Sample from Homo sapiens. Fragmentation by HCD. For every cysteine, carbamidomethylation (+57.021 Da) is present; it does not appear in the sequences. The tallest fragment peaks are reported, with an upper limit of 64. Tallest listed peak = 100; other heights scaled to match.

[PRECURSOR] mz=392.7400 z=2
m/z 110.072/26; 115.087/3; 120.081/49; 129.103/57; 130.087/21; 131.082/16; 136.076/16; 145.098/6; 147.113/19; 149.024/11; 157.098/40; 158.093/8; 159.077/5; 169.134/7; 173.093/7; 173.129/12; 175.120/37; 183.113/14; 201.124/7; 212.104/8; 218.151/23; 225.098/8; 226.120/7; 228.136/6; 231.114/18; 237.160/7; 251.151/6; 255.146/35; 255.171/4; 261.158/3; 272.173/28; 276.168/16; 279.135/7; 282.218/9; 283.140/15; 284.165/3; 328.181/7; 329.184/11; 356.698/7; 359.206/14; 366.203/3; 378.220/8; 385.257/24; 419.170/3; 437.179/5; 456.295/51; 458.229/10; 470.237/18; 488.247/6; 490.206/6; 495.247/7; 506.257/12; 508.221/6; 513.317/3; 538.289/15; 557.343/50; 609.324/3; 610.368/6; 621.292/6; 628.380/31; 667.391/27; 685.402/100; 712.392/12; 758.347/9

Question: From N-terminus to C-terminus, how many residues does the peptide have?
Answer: Length: 8 residues.

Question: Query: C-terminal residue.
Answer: Arginine (R)

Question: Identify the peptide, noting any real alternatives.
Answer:
- VGATALPR	confident, 99%

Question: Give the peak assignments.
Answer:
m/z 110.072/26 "?"; 115.087/3 "?"; 120.081/49 "?"; 129.103/57 "a2"; 130.087/21 "?"; 131.082/16 "?"; 136.076/16 "?"; 145.098/6 "int(AT-28)"; 147.113/19 "?"; 149.024/11 "?"; 157.098/40 "b2"; 158.093/8 "y1-17"; 159.077/5 "?"; 169.134/7 "?"; 173.093/7 "int(AT)"; 173.129/12 "?"; 175.120/37 "y1"; 183.113/14 "?"; 201.124/7 "?"; 212.104/8 "?"; 218.151/23 "?"; 225.098/8 "?"; 226.120/7 "?"; 228.136/6 "b3"; 231.114/18 "?"; 237.160/7 "?"; 251.151/6 "?"; 255.146/35 "y2-17"; 255.171/4 "?"; 261.158/3 "?"; 272.173/28 "y2"; 276.168/16 "?"; 279.135/7 "?"; 282.218/9 "?"; 283.140/15 "?"; 284.165/3 "?"; 328.181/7 "?"; 329.184/11 "b4"; 356.698/7 "?"; 359.206/14 "?"; 366.203/3 "?"; 378.220/8 "?"; 385.257/24 "y3"; 419.170/3 "?"; 437.179/5 "?"; 456.295/51 "y4"; 458.229/10 "?"; 470.237/18 "?"; 488.247/6 "?"; 490.206/6 "?"; 495.247/7 "?"; 506.257/12 "?"; 508.221/6 "?"; 513.317/3 "?"; 538.289/15 "?"; 557.343/50 "y5"; 609.324/3 "?"; 610.368/6 "y6-18"; 621.292/6 "?"; 628.380/31 "y6"; 667.391/27 "y7-18"; 685.402/100 "y7"; 712.392/12 "?"; 758.347/9 "?"

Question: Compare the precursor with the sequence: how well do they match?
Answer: The mass error is +6.6 ppm, as the calculated m/z is 392.7374.